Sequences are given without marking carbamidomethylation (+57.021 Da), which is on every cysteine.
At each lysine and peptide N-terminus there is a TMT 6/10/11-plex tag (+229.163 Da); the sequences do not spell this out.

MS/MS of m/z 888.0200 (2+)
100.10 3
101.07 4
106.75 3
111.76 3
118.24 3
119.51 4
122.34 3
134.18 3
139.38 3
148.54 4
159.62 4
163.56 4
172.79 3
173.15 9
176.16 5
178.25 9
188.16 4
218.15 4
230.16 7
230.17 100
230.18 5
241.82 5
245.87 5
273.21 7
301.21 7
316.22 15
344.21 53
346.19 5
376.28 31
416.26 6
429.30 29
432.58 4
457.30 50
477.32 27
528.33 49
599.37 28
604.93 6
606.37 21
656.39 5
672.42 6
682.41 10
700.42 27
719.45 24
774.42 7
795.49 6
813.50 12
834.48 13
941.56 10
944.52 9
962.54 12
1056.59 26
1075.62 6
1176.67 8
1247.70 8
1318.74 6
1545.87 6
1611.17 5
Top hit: NLAATLQDIETK
Est. probability: 0.99
Chemical formula: C72[13C]8H137N17[15N]2O25
Theoretical neutral mass: 1774.0242 Da
Matched intensity: 80%
Bonds covered: 11 of 11
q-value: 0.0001
From protein: Pleckstrin homology-like domain family B member 1 (PHLDB1, Q86UU1)
Location: 1021-1032
Residues the ladder does not order: none
Identified fragments: [(101.07, "imm Q"), (230.17, "cleaved tag"), (316.22, "a1"), (344.21, "b1"), (376.28, "y1"), (429.30, "a2"), (457.30, "b2"), (477.32, "y2"), (528.33, "b3"), (599.37, "b4"), (606.37, "y3"), (672.42, "a5"), (682.41, "b5-H2O"), (700.42, "b5"), (719.45, "y4"), (795.49, "b6-H2O"), (813.50, "b6"), (834.48, "y5"), (941.56, "b7"), (944.52, "y6-H2O"), (962.54, "y6"), (1056.59, "b8"), (1075.62, "y7"), (1176.67, "y8"), (1247.70, "y9"), (1318.74, "y10")]

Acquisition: Origin (species): Homo sapiens. Enzymatic digestion was performed using trypsin. Instrument: Q Exactive.